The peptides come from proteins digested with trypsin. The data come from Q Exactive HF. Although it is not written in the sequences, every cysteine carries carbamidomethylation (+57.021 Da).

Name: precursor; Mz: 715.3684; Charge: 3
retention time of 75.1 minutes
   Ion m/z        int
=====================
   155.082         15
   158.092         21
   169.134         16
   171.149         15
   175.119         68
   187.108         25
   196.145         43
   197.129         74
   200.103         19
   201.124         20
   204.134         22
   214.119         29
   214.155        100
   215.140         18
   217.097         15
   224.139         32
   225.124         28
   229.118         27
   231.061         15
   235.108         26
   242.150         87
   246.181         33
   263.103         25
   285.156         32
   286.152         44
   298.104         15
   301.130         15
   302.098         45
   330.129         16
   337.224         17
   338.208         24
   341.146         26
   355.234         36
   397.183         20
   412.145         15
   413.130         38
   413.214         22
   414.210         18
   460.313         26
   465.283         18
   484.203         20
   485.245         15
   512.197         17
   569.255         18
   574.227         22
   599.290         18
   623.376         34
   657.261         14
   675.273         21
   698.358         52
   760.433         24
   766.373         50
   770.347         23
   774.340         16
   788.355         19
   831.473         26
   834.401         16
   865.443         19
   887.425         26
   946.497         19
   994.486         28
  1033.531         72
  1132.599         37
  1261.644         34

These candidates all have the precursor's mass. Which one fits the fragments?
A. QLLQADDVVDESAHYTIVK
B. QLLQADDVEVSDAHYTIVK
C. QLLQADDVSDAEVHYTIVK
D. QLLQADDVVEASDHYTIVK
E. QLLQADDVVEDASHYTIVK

QLLQADDVEVSDAHYTIVK, labeled B.

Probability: 0.99
Interpreted peaks: internal VS = 187.11, internal TI-H2O = 197.13, internal QA = 200.10, internal VE-CO = 201.12, a2 = 214.16, internal TI = 215.14, b2-H2O = 224.14, b2-NH3 = 225.12, internal VE = 229.12, internal DD = 231.06, b2 = 242.15, y2 = 246.18, internal HY = 301.13, internal ADD = 302.10, internal DDV = 330.13, b3-H2O = 337.22, b3-NH3 = 338.21, b3 = 355.23, y4 = 460.31, b4-H2O = 465.28, y5 = 623.38, y6 = 760.43, b7-H2O = 766.37, y7 = 831.47, b8-H2O = 865.44, y8 = 946.50, b9-H2O = 994.49, y9 = 1033.53, y10 = 1132.60, y11 = 1261.64